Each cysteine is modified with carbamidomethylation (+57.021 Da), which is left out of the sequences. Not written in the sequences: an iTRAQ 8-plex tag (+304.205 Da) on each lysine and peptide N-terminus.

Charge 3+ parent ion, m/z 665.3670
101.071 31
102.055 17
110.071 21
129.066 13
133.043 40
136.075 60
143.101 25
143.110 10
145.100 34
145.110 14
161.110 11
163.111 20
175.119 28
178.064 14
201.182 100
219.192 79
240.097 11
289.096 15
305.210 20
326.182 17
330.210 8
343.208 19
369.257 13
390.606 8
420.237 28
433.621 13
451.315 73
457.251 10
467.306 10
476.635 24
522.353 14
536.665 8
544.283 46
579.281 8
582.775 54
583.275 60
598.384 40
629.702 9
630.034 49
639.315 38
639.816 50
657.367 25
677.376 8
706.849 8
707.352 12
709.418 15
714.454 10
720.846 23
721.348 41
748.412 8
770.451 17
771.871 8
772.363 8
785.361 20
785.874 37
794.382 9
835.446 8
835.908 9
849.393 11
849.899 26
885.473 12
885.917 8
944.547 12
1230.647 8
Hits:
  SLGDAMTGIANHAK, probability 0.90
Mods: only the fixed ones | Theoretical neutral mass: 1993.0876 Da | Bond coverage: 5 of 13 | Protein: Talin-1 (C7M84_017128, A0A423SL60) | Measured neutral mass: 1993.079 Da | Order not shown by the fragments: S1-D4, M6-N11
Peak labels: y1 (451.315), imm(H) (110.071), tag ion (305.210), y2 (522.353), b5 (748.412), y3(2+) (330.210), b4 (677.376)
Probably mixed in: KKEEPTFDLLSNPAR, 4+, precursor 665.14. Ions: y1 (175.119), y3 (343.208), y4 (457.251), y5 (544.283), y6 (657.367), y7 (770.451), y8 (885.473), y11 (1230.647)

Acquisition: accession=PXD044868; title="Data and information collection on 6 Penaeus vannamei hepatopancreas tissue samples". The sample analysed here came from Penaeus vannamei. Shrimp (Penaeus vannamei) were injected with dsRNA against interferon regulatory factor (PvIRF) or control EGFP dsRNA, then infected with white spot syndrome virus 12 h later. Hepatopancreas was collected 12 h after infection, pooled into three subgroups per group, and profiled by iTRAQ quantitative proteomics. Hepatopancreas protein extraction, iTRAQ labelling of pooled subgroups (3 per group), LC-MS/MS on a Q Exactive HF. Recorded for this sample: material: hepatopancreas; treatment: white spot syndrome virus infection; time: 12 h post infection. Protein cleavage by trypsin. Spectra from Q Exactive HF.